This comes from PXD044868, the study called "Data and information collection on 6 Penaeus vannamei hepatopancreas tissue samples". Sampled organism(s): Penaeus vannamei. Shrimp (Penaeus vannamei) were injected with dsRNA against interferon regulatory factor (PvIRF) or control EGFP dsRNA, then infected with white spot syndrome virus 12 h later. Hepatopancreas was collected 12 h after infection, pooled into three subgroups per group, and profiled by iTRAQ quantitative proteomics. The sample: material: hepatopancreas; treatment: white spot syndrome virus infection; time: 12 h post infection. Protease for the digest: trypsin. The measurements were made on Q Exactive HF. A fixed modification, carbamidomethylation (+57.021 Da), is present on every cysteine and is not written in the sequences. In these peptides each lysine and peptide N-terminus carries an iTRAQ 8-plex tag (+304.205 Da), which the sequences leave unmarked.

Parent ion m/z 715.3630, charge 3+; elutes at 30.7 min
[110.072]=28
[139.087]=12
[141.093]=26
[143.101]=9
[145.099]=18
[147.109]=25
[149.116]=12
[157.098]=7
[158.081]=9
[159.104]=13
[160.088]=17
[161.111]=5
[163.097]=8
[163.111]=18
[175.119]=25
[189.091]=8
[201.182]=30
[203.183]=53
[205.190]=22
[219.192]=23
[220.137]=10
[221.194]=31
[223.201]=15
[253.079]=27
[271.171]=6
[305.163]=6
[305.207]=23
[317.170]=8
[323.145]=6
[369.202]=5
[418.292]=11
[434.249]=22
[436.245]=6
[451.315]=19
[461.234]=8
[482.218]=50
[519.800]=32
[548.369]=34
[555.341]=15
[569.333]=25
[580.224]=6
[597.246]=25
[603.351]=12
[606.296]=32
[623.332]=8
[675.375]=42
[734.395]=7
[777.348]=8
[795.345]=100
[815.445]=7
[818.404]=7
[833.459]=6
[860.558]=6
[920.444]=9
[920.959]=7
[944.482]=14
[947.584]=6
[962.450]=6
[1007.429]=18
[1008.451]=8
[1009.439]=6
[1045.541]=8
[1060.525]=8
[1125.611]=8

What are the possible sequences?
EGDKVPDPTN(+0.98)CFR
Estimated confidence: confident

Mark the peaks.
{"y6": 795.345, "y3": 482.218, "b7++": 675.375, "b4++": 519.800, "b3": 606.296, "y4": 597.246, "y1": 175.119, "b5++": 569.333, "b1": 434.249, "y8": 1007.429, "y6-H2O": 777.348, "y11-H2O++": 818.404, "y4-NH3": 580.224, "y2-NH3": 305.163}

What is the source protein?
Obstructor F1 (A0A6S4IPH0), residues 33 to 45; the same sequence is also encoded elsewhere (other genes: 1).